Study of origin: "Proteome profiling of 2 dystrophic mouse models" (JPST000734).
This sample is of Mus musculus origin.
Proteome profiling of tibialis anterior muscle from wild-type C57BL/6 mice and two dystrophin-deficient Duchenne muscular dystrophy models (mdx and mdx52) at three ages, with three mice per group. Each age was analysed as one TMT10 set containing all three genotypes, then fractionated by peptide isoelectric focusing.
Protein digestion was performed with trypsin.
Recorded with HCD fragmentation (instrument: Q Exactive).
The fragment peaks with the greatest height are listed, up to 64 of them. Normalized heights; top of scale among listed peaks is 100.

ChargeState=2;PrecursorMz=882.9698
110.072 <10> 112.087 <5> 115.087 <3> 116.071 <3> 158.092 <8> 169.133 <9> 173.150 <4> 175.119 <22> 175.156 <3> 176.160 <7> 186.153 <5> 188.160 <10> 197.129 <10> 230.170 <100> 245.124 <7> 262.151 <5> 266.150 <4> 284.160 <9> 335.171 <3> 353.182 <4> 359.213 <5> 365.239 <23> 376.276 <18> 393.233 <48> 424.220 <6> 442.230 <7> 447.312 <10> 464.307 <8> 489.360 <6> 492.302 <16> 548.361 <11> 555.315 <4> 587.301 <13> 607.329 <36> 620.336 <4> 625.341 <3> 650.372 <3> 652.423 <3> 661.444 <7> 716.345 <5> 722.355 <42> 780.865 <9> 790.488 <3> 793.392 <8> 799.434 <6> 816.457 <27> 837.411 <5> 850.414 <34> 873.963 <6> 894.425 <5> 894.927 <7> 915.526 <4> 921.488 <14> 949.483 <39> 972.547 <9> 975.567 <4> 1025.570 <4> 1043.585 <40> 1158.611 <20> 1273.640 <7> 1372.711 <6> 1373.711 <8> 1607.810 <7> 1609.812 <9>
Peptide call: (+229.16)-YVDDAGVPVSSAISR
Chance of being right: 0.99
Mods: a TMT 6/10/11-plex tag on the N-terminus; Theoretical neutral mass: 1763.9257 Da; Precursor mass error: -0.4 ppm; Explained intensity: 76%; Bond coverage: 10 of 14; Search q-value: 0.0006; Taxon: Mus musculus; Measured neutral mass: 1763.925 Da
Marked peaks: 112.087 is R-NH3 immonium; 158.092 is y1-NH3; 169.133 is internal-VP-CO; 175.119 is y1; 197.129 is internal-VP; 230.170 is intact tag; 245.124 is y2-NH3; 262.151 is y2; 266.150 is internal-PVS-H2O; 284.160 is internal-PVS; 365.239 is a1; 393.233 is b1; 442.230 is internal-PVSSA; 464.307 is a2; 492.302 is b2; 555.315 is internal-PVSSAI; 607.329 is b3; 620.336 is y6; 722.355 is b4; 793.392 is b5; 799.434 is y8-NH3; 816.457 is y8; 850.414 is b6; 873.963 is prec-H2O(2+); 915.526 is y9; 921.488 is a7; 949.483 is b7; 972.547 is y10; 1025.570 is y11-H2O; 1043.585 is y11; 1158.611 is y12; 1273.640 is y13; 1372.711 is y14; 1373.711 is y14 isotope